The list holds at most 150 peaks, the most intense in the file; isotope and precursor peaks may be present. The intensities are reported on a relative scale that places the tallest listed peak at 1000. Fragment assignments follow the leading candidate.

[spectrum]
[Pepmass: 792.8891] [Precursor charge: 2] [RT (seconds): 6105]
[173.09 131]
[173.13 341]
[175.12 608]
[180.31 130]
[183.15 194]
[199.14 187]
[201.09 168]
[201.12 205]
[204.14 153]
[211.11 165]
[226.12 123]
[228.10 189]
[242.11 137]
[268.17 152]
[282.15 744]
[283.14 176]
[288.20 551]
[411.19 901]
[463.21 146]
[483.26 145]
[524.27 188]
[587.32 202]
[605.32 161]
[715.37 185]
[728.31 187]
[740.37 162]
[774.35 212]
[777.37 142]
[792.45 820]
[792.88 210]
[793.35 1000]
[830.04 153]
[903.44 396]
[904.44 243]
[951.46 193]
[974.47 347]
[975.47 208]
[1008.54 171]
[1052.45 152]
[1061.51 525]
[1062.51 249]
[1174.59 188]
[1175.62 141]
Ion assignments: 173.09 int AE-CO; 173.13 int LS-CO; 175.12 y1; 201.09 int AE; 201.12 int LS; 211.11 b2; 282.15 b3; 288.20 y2; 411.19 b4; 483.26 y4-NH3; 524.27 b5; 587.32 y5; 715.37 y6; 903.44 y8; 904.44 y8 M+1; 974.47 y9; 975.47 y9 M+1; 1061.51 y10; 1062.51 y10 M+1; 1174.59 y11
Putative peptide: LN[Ammonia-loss]AELSAGMQSPDIR - 75%
Precursor neutral mass: 1583.764 Da

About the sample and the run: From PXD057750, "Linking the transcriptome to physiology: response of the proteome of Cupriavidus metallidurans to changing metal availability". The sample under study is from Cupriavidus metallidurans CH34. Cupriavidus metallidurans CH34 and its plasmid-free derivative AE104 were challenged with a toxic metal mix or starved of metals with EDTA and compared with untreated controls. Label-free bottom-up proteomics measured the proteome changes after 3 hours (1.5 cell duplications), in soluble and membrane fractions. Sample conditions: medium: Tris-buffered mineral salt medium with sodium gluconate. Protein digestion was performed with trypsin. How were the spectra acquired? On Orbitrap Exploris 480, using HCD.